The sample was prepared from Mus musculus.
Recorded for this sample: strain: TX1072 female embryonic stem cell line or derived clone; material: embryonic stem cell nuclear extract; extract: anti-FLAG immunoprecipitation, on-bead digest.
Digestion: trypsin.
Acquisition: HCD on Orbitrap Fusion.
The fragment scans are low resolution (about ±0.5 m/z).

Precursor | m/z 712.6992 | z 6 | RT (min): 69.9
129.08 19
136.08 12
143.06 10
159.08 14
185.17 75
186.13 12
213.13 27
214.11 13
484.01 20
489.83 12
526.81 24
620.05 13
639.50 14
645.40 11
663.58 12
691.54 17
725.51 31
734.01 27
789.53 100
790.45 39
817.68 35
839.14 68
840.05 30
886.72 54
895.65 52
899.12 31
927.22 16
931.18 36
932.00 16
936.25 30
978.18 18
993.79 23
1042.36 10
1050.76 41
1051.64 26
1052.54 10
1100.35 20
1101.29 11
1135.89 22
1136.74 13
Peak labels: y1-H2O at 129.08; a2 at 185.17; b2 at 213.13; y12++ at 691.54; y19+++ at 734.01; y15++ at 886.72; b17++ at 895.65; y16++ at 936.25; y17++ at 993.79; y18++ at 1050.76; y19++ at 1100.35; y20++ at 1135.89
Hits:
  VIPDSDAHRAGLQEGDQVLAVNDVDFQDIEHSKAVEILK (90%)
Modified residues: none
Calculated mass: 4270.1506 Da
Bonds covered: 9 of 38
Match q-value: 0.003
Protein match: PDZ domain-containing protein 11 (Pdzd11, Q9CZG9)
Protein positions: 77-115
Taxon: Mus musculus
Observed mass: 4270.152 Da
Order not fixed by the main ion series: V1-I2, P3-Q17, V18-L19, D25-Q27, D28-K39